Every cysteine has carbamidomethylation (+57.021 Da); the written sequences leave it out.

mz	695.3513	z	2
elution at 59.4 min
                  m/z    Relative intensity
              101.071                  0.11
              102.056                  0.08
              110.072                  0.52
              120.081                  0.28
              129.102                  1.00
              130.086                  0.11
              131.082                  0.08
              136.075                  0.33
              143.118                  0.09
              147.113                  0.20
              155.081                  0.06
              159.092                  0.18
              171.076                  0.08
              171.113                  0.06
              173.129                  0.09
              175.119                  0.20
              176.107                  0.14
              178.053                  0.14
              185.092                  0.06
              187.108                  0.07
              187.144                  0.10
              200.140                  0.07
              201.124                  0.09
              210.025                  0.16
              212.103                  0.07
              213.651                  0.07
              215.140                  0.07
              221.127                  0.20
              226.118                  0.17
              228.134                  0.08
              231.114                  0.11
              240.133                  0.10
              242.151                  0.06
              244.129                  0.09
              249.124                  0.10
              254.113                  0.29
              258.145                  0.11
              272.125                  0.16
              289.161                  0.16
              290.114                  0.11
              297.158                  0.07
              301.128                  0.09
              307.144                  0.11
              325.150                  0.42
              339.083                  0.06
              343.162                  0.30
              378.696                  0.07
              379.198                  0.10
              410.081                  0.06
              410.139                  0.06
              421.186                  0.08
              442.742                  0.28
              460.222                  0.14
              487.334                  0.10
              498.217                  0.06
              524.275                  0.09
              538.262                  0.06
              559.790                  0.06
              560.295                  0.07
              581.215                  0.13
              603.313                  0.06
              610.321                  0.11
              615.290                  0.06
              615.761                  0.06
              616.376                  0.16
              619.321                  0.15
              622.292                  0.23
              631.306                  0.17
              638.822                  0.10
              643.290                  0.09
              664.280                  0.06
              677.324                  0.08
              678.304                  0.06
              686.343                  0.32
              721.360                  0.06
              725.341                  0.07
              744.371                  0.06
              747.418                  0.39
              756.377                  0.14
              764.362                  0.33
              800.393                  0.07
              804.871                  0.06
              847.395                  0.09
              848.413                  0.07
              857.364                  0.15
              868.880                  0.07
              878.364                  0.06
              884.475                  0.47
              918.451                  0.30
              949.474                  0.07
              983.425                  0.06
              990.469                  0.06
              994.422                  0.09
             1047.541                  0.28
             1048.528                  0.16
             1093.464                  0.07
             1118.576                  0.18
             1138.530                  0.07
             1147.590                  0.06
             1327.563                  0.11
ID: [Acetyl]-AGTAYHMEALRK (99%)
Chemical formula: C60H96N18O18S | Calculated monoisotopic mass: 1388.6871 Da | Cleavages seen: 9 of 11 | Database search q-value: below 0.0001 | Protein: Uncharacterized protein (DPMN_027040, A0A9D4RE16) | Position in protein: 2-13 | Neutral mass: 1388.688 Da | Order not fixed by the main ion series: A9-R11
Fragment annotation:
- Imm-E, 102.056
- Imm-H, 110.072
- y1-H2O+, 129.102
- y1-NH3+, 130.086
- Imm-Y, 136.075
- y1+, 147.113
- b2+, 171.076
- a3+, 244.129
- b3-H2O+, 254.113
- b3+, 272.125
- b4-H2O+, 325.150
- b4+, 343.162
- y7++, 442.742
- y4+, 487.334
- y8++, 524.275
- y9++, 559.790
- y9++ M+1, 560.295
- y10++, 610.321
- a6+, 615.290
- y5+, 616.376
- b11++, 622.292
- y11++, 638.822
- b6+, 643.290
- prec-H2O++, 686.343
- y6+, 747.418
- y7+, 884.475
- y8+, 1047.541
- y9+, 1118.576

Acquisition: Organism: Dreissena rostriformis bugensis. Sample details: material: digestive gland. Proteins were subjected to digestion with trypsin. MS used: Q Exactive HF-X.